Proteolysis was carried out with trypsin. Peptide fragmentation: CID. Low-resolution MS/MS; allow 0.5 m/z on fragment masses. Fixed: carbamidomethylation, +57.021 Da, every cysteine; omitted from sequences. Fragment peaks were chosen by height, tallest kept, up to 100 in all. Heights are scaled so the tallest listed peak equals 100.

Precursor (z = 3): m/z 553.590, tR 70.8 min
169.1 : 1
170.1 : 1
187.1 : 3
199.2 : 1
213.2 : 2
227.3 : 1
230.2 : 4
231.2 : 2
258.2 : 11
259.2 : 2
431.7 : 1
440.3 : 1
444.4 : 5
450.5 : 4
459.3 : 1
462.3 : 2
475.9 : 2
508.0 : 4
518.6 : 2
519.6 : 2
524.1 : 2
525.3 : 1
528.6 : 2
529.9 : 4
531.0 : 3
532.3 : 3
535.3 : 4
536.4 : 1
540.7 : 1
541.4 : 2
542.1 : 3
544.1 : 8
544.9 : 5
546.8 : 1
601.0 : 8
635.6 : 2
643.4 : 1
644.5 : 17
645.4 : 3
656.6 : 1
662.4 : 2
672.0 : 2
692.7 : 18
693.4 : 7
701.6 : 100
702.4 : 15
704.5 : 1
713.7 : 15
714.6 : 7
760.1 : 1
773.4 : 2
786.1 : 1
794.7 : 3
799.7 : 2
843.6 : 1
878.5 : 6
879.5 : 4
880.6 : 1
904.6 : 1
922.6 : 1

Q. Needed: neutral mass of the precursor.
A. Multiplying (m/z − 1.00728) by 3 gives a neutral mass of 1657.748 Da.

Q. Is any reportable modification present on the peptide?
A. No.

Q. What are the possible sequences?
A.
- AWNSWDTTNLHGEK: confident

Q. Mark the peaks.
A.
701.6 y12^2
692.7 b12^2 or y12-H2O^2
644.5 y11^2
258.2 b2 or y2-H2O
601.0 y10^2
450.5 y8^2
508.0 y9^2

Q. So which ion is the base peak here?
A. Peak m/z 701.6 -> y12^2: the last 12 residues (NSWDTTNLHGEK), charge 2+.

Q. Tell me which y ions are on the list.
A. y8, y9, y10, y11 and y12.

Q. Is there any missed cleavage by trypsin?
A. There are none.